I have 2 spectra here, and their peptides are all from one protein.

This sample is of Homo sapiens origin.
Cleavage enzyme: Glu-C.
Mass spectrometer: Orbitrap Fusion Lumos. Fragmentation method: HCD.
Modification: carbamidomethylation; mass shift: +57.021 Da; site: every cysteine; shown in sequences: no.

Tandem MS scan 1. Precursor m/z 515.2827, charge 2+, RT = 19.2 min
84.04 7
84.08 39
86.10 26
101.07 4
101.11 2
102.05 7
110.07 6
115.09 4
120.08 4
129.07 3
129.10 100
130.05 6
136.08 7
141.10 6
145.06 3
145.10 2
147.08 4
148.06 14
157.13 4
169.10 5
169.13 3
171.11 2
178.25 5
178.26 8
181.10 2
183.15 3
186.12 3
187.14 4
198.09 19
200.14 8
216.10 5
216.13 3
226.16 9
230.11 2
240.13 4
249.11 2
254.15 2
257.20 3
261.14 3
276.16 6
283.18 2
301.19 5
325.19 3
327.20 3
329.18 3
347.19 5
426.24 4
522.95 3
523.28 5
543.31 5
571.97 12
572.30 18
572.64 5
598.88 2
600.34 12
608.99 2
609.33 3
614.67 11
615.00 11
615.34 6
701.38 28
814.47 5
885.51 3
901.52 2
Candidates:
1. GSAITGPVAKE (confidence 99%)
Fragment assignments:
84.04  immonium E-H2O
84.08  immonium K-NH3
86.10  immonium L/I
101.11  immonium K
102.05  immonium E
130.05  y1-H2O+
145.06  b2+
148.06  y1+
198.09  b3-H2O+
216.10  b3+
254.15  internal GPV
276.16  y2+
301.19  a4+
325.19  internal GPVA
329.18  b4+
347.19  y3+
543.31  y5+
600.34  y6+
701.38  y7+
814.47  y8+
885.51  y9+

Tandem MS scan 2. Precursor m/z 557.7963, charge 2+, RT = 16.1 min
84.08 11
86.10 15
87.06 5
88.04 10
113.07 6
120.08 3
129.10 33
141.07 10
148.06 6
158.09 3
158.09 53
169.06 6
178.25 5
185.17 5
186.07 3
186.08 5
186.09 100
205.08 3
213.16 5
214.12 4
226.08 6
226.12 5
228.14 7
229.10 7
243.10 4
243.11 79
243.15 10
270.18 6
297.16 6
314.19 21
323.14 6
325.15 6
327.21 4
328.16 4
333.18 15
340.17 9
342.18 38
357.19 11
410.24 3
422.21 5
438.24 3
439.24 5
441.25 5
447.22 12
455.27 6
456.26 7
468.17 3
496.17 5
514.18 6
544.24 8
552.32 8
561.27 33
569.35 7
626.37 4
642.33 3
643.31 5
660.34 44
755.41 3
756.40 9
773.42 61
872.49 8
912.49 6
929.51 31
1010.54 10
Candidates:
1. NAGVIVNNKGE (confidence 99%)
Fragment assignments:
84.08  immonium K-NH3
86.10  immonium L/I
87.06  a1+
148.06  y1+
158.09  a2+
169.06  b2-NH3+
185.17  internal VI-CO
186.09  b2+
205.08  y2+
213.16  internal VI
214.12  internal VN
226.08  b3-NH3+
228.14  internal AGV
229.10  internal NN
243.11  b3+
243.15  internal NK
270.18  internal GVI
314.19  a4+
325.15  b4-NH3+
327.21  internal IVN
328.16  internal VNN
333.18  y3+
342.18  b4+
357.19  internal NNK
438.24  b5-NH3+
441.25  internal IVNN
447.22  y4+
455.27  b5+
456.26  internal VNNK
544.24  y5-NH3+
561.27  y5+
642.33  y6-H2O+
643.31  y6-NH3+
660.34  y6+
755.41  y7-H2O+
756.40  y7-NH3+
773.42  y7+
872.49  y8+
912.49  y9-NH3+
929.51  y9+

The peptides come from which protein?
Large ribosomal subunit protein uL14 (RPL23, P62829).

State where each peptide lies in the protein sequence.
NAGVIVNNKGE (101-111), GSAITGPVAKE (114-124).

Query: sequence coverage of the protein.
The covered part amounts to 22 of 140 residues (16%).